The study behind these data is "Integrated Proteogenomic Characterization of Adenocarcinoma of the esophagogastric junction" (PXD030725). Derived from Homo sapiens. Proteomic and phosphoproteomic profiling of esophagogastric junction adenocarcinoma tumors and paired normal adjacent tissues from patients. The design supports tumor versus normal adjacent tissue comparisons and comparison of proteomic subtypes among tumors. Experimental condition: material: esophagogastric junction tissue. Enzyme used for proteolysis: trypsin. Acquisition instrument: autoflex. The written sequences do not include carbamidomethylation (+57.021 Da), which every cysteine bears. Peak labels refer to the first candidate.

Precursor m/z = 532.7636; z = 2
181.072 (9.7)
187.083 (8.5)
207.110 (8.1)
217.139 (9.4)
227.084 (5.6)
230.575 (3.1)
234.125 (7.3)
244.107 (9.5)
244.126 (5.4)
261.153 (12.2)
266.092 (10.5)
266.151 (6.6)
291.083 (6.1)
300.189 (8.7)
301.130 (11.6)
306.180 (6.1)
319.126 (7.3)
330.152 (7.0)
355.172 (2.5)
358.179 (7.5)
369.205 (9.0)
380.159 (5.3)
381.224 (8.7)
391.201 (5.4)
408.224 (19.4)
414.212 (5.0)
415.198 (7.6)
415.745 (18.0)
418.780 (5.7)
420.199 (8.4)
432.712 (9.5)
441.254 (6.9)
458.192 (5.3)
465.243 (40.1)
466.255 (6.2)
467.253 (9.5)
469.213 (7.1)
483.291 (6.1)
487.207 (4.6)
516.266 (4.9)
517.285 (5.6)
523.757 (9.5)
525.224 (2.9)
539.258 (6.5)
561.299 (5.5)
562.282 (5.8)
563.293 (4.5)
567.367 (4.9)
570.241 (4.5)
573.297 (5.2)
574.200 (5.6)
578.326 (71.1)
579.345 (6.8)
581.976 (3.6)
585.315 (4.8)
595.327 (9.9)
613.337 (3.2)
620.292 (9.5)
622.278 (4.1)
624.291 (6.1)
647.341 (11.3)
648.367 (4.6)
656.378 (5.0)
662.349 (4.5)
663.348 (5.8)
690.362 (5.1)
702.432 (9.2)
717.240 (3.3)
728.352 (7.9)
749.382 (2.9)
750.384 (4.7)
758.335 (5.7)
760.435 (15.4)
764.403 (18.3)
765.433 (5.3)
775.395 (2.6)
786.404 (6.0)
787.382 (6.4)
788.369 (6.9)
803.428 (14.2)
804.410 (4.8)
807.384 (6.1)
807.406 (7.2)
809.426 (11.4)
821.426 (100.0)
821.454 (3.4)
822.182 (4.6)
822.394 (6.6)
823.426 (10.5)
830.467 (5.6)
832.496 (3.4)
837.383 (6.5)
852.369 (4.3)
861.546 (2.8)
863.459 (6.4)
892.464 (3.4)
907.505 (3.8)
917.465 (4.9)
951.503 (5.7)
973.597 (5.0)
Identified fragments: 244.107 -> b2, 244.126 -> y2-NH3, 261.153 -> y2, 301.130 -> b3, 391.201 -> y3-NH3, 408.224 -> y3, 414.212 -> int GWLG, 465.243 -> y4, 487.207 -> b4, 523.757 -> prec-H2O 2+, 561.299 -> y5-NH3, 578.326 -> y5, 764.403 -> y6, 804.410 -> y7-NH3, 821.426 -> y7
Peptide: GWGWLGFNK
Match confidence: 0.99
Alternative assignments: none found
Modifications: none; Precursor error: -10.6 ppm; Bond coverage: 6 of 8; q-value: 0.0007; From protein: Superoxide dismutase [Mn], mitochondrial (SOD2, P04179); Location: 146-154; Order not fixed by the main ion series: G1-W2, N8-K9